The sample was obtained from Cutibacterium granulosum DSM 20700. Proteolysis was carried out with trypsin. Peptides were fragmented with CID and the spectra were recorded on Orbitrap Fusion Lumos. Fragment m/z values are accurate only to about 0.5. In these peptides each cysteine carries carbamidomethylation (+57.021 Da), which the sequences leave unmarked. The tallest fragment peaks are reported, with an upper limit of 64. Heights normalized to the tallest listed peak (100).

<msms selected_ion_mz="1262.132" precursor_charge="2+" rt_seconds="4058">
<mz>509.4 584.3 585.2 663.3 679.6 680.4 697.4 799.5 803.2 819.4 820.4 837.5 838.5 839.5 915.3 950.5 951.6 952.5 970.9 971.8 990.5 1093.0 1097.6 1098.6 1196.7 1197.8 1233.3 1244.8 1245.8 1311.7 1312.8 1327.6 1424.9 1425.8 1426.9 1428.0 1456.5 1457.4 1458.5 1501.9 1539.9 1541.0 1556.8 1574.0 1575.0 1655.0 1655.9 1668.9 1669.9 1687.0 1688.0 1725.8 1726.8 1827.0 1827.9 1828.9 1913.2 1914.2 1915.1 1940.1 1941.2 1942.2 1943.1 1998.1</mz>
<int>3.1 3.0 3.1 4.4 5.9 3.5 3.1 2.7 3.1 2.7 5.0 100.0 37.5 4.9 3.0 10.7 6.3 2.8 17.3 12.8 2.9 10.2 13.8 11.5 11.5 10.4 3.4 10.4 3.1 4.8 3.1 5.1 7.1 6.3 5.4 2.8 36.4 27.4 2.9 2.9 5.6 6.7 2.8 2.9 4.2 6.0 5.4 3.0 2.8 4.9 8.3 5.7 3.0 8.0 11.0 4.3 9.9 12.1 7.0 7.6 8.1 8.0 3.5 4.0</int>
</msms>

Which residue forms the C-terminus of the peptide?
Arginine, R.

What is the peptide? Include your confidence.
EAIAAAGITADDLDVFIPHQANDR [99%]

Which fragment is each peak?
mz,ion
837.5,y7
838.5,y7 M+1
970.9,y17++
1097.6,y9
1098.6,y9 M+1
1196.7,y10
1827.9,y16 M+1
950.5,y8
1197.8,y10 M+1
1941.2,y17 M+1
1827.0,y16
1940.1,y17
1424.9,y12
1541.0,y13 M+1
951.6,y8 M+1
1425.8,y12 M+1
1655.0,y14
679.6,b8-H2O
1725.8,y15
1539.9,y13
1655.9,y14 M+1
1327.6,b14
820.4,y7-NH3
1687.0,b17
1311.7,y11
697.4,b8
509.4,b6-H2O
1312.8,y11 M+1
1726.8,y15 M+1
584.3,b7
1668.9,b17-H2O
1574.0,b16
1556.8,b16-NH3

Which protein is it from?
3-oxoacyl-[acyl-carrier-protein] synthase 3 (H641_00814, U1FFC8), residues 241 to 264 (other genes whose proteins hold it: 1).

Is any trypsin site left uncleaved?
None were missed.

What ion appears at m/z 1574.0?
Identity of m/z 1574.0: b16 - the first 16 residues (EAIAAAGITADDLDVF), charge 1+.

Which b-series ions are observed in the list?
b7, b8, b14, b16 and b17.